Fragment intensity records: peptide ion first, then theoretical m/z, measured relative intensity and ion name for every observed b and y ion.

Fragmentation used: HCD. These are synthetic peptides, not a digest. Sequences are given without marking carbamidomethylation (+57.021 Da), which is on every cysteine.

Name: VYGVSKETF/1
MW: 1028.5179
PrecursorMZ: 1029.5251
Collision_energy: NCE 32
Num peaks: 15
166.086 50 y1
263.139 340 b2
267.134 40 y2
320.160 999 b3
396.177 20 y3
419.229 190 b4
506.261 170 b5
524.271 350 y4
611.304 440 y5
634.356 110 b6
710.372 50 y6
763.398 599 b7
767.393 160 y7
864.446 250 b8
930.457 70 y8

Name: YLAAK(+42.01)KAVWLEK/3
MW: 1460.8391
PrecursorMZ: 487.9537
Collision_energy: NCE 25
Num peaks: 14
147.113 20 y1
276.155 10 y2
277.155 100 b2
348.192 10 b3
389.239 10 y3
522.316 50 y8^2+
557.835 80 y9^2+
575.319 30 y4
593.353 999 y10^2+
593.853 440 b10^2+
649.895 220 y11^2+
674.387 10 y5
745.424 30 y6
873.519 20 y7

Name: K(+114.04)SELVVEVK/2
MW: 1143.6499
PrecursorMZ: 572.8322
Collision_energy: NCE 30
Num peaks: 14
147.113 719 y1
246.181 919 y2
330.177 280 b2
375.224 420 y3
459.220 250 b3
474.292 629 y4
572.304 480 b4
671.372 360 b5
686.445 430 y6
770.441 350 b6
815.487 969 y7
899.483 559 b7
902.519 999 y8
998.552 170 b8

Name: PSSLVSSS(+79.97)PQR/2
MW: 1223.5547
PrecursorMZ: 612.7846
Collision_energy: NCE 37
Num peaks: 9
175.119 529 y1
185.092 539 b2
272.124 569 b3
303.178 70 y2
385.208 310 b4
400.230 999 y3
741.293 280 y6
840.361 250 y7
1040.477 100 y9

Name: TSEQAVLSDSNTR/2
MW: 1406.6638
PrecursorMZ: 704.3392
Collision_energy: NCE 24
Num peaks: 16
189.087 51 b2
318.130 51 b3
446.188 154 b4
477.242 77 y4
517.225 282 b5
545.778 51 y10^2+
592.269 179 y5
610.299 77 y11^2+
616.294 307 b6
679.301 743 y6
729.378 102 b7
792.385 999 y7
891.453 563 y8
962.490 359 y9
1090.549 102 y10
1219.591 26 y11

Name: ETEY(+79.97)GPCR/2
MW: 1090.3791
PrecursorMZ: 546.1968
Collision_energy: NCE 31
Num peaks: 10
175.119 230 y1
231.098 90 b2
335.150 100 y2
431.152 70 y6^2+
432.202 370 y3
481.676 80 y7^2+
489.224 999 y4
732.253 659 y5
861.296 260 y6
962.344 50 y7

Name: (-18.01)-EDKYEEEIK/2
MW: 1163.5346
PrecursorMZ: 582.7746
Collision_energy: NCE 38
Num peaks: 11
147.113 999 y1
227.066 50 b2
260.197 609 y2
355.161 150 b3
389.239 80 y3
469.745 30 y7^2+
518.225 290 b4
647.325 110 y5
776.310 90 b6
810.388 150 y6
905.352 60 b7

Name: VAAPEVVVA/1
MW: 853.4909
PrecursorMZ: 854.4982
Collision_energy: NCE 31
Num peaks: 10
171.113 100 b2
189.123 40 y2
242.150 120 b3
339.203 40 b4
468.245 599 b5
567.314 999 b6
613.356 280 y6
666.382 559 b7
684.393 30 y7
765.451 70 b8

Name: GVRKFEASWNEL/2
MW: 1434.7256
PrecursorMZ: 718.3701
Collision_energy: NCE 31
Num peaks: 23
132.102 60 y1
157.097 30 b2
261.145 90 y2
313.198 160 b3
375.187 210 y3
394.724 30 b7^2+
438.240 80 b8^2+
441.293 120 b4
531.280 270 b9^2+
561.267 60 y4
562.275 40 y9^2+
588.301 480 b10^2+
648.299 30 y5
652.823 999 b11^2+
717.404 370 b6
719.336 30 y6
788.441 400 b7
875.473 340 b8
995.447 10 y8
1061.553 410 b9
1123.542 20 y9
1175.596 230 b10
1304.638 30 b11